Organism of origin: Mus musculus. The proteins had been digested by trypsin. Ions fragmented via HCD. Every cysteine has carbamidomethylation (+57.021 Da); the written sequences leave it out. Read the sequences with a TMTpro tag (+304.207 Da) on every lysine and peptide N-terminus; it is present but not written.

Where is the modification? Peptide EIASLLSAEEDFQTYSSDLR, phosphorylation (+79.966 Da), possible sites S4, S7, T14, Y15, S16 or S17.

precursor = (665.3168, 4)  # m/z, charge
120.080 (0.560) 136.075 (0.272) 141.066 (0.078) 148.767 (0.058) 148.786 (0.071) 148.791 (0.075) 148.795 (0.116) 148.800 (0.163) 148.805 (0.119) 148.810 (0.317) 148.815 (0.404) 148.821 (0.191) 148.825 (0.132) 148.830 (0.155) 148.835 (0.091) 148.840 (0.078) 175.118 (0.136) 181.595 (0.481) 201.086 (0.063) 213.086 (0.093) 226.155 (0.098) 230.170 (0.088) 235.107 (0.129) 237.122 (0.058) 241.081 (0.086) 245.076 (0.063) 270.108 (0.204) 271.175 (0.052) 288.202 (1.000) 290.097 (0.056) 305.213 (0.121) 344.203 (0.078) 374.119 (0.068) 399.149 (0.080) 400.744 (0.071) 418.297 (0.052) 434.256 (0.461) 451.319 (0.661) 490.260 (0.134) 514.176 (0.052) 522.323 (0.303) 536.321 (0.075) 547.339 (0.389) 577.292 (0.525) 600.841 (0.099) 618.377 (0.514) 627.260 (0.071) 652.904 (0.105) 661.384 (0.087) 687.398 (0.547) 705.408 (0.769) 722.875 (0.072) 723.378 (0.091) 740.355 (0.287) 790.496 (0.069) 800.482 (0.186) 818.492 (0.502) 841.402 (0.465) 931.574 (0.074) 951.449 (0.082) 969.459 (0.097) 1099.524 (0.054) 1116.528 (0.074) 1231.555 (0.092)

It sits on S7: EIASLLS[Phospho]AEEDFQTYSSDLR. The fragment evidence, b4 at 705.408, b5 at 818.492 and b6 at 931.574, agrees with S7 but not with S4. It is S7, and not T14, that fits y7 at 841.402, y8 at 969.459 and y10 at 1231.555. Ion evidence (y6 at 740.355, y7 at 841.402 and y8 at 969.459) fits S7, not Y15.

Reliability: confident, 99%
Identified fragments: 288.202 y2, 705.408 b4, 120.080 imm(F), 687.398 b4-H2O, 577.292 y5, 618.377 b3, 818.492 b5, 841.402 y7, 434.256 b1, 547.339 b2, 740.355 y6, 136.075 imm(Y), 800.482 b5-H2O, 175.118 y1, 490.260 y4, 305.213 tag ion, 969.459 y8, 1231.555 y10, 951.449 y8-H2O, 1116.528 y9, 931.574 b6, 790.496 a5, 374.119 int(EED), 201.086 int(AE), 245.076 int(ED), 237.122 y4-NH3 2+, 290.097 int(SSD), 271.175 y2-NH3